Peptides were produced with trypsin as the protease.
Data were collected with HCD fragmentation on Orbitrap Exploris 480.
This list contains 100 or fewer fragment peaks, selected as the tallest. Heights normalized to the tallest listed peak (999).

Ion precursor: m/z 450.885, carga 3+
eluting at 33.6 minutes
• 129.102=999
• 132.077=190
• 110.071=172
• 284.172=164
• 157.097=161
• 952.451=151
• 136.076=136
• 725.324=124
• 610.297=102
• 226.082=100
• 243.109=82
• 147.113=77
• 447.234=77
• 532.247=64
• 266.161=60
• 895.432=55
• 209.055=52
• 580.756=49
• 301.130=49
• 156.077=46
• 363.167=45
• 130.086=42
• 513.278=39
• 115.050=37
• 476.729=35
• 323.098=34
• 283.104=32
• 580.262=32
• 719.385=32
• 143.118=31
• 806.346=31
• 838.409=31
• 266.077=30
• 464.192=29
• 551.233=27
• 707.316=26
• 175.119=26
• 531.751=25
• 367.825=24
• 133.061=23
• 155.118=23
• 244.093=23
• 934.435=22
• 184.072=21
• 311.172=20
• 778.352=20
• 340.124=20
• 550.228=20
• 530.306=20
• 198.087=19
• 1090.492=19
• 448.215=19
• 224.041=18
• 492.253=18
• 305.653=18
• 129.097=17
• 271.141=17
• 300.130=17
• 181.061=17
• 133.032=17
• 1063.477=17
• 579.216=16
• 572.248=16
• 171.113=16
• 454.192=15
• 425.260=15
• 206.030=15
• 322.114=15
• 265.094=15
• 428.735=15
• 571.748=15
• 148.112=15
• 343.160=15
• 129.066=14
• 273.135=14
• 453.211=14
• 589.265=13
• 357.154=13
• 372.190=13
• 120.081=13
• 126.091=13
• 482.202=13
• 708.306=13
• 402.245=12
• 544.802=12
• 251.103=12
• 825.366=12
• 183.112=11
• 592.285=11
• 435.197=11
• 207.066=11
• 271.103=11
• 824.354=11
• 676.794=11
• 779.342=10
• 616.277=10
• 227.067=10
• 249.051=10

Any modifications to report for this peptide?
Nope.

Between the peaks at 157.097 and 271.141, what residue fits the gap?
The gap is 114.044, which matches asparagine (N), residue mass 114.043.

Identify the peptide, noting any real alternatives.
GVNQGGLDYYHK
Assignment confidence: secure

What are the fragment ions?
110.071 imm H; 115.050 GG internal; 129.102 a2; 130.086 y1-NH3; 136.076 imm Y; 143.118 GL-CO internal; 147.113 y1; 157.097 b2; 171.113 GL internal; 243.109 NQ internal; 266.161 y2-H2O; 271.141 b3; 273.135 YH-CO internal; 284.172 y2; 300.130 NQG internal; 301.130 YH internal; 305.653 y4^2+; 343.160 GGLD internal; 357.154 NQGG internal; 363.167 y5^2+; 447.234 y3; 448.215 y7^2+; 464.192 YYH internal; 476.729 y8^2+; 531.751 y9-H2O^2+; 532.247 y9-NH3^2+; 579.216 DYYH internal; 589.265 y10-NH3^2+; 592.285 y4-H2O; 610.297 y4; 707.316 y5-H2O; 725.324 y5; 838.409 y6; 895.432 y7; 934.435 y8-H2O; 952.451 y8; 1063.477 y9-NH3